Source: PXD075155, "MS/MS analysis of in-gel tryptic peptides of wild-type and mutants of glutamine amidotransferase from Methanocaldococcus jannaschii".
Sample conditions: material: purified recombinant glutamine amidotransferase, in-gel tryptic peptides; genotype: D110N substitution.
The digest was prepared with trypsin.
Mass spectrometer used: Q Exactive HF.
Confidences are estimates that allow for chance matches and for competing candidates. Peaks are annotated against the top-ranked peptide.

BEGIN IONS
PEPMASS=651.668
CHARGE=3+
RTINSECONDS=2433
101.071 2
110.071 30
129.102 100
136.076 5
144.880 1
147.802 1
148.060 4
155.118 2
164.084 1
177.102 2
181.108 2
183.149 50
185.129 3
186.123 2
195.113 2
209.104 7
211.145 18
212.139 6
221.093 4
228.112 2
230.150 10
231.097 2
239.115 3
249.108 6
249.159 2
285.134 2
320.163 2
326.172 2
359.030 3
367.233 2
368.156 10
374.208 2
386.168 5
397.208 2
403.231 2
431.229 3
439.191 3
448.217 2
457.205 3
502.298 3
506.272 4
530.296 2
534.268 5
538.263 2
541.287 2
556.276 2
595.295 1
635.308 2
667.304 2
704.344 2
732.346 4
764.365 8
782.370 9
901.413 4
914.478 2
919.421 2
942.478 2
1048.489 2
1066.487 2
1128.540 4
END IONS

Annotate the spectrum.
H immonium = 110.07 | b2 = 230.15 | y3-H2O = 368.16 | y7 = 782.37 | y7-H2O = 764.37 | y2 = 249.11 | b2-H2O = 212.14 | y3 = 386.17 | int PEVAH = 534.27 | Y immonium = 136.08 | y1 = 148.06 | y8-H2O = 901.41 | int PIYG = 431.23 | y4-H2O = 439.19 | y4 = 457.21 | int PIYGV = 530.30 | y8 = 919.42 | int PIY = 374.21 | y9-H2O = 1048.49 | y2-H2O = 231.10 | int YGVQ = 448.22 | Q immonium = 101.07 | int PEVA = 397.21 | y5 = 556.28 | int YGV = 320.16 | int PEV = 326.17 | y6-H2O = 667.30 | y5-H2O = 538.26 | y9 = 1066.49

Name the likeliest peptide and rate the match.
TKPIYGVQFHPEVAHTE (prob. 0.98)

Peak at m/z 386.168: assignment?
m/z 386.168 represents y3, namely the last 3 residues (HTE), charge 1+.

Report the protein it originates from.
GMP synthase [glutamine-hydrolyzing] subunit A (guaAA, Q58970), residues 154 to 170.